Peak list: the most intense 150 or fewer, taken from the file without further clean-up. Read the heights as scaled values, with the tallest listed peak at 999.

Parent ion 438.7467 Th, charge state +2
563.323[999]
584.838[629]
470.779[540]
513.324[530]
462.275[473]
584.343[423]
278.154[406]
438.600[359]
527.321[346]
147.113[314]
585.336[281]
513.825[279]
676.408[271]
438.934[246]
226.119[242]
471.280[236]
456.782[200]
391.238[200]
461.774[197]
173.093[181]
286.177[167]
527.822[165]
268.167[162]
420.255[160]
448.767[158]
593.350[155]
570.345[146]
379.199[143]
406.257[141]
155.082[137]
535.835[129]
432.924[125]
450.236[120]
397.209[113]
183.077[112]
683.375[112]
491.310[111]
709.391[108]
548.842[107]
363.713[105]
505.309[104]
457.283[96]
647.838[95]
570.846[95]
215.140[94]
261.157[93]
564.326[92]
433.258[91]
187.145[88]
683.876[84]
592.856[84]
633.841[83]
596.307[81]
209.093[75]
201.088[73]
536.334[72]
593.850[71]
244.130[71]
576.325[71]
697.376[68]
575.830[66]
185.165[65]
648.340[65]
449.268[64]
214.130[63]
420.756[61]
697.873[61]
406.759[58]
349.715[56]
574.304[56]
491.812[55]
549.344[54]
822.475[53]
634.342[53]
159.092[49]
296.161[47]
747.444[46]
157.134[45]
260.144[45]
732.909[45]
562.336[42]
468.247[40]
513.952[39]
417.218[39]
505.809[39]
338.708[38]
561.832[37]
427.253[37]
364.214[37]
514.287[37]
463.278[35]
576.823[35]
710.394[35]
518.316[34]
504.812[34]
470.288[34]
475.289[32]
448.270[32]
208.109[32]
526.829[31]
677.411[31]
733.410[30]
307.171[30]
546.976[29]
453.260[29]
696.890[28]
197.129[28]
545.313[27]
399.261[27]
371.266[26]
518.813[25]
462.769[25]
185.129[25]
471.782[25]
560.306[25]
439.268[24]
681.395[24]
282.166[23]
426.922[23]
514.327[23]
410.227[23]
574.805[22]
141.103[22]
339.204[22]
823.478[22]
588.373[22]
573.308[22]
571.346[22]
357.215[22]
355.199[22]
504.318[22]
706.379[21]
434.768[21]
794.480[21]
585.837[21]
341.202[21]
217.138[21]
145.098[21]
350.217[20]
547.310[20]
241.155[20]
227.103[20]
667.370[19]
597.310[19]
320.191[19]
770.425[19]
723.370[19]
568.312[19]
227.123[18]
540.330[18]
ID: EAITAIMK, 99%
Modifications: none | Formula: C38H69N9O12S | Calculated monoisotopic mass: 875.4786 Da | Error: +0.2 ppm | Intensity explained: 26% | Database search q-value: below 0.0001 | Protein: Zinc finger protein 638 (ZNF638, Q14966) | Location: 723-730 | Species: Homo sapiens
Ion assignments:
563.323  y5
462.275  y4
278.154  y2
147.113  y1
676.408  y6
391.238  y3
173.093  a2
286.177  a3
397.209  b4-H2O
183.077  b2-H2O
564.326  y5 13C
201.088  b2
296.161  b3-H2O
747.444  y7
260.144  y2-H2O
468.247  b5-H2O
417.218  internal TAIM
338.708  y6^2
463.278  y4 13C
677.411  y6 13C
545.313  y5-H2O
399.261  internal ITAI
282.166  y5^2
357.215  internal AITA

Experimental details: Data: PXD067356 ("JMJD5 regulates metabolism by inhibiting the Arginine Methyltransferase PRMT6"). Species in the dataset: Homo sapiens and Mus musculus. Recorded for this sample: genotype: JMJD5 catalytically dead mutant. Proteins were digested with trypsin. Spectra were recorded on Orbitrap Fusion Lumos using HCD fragmentation.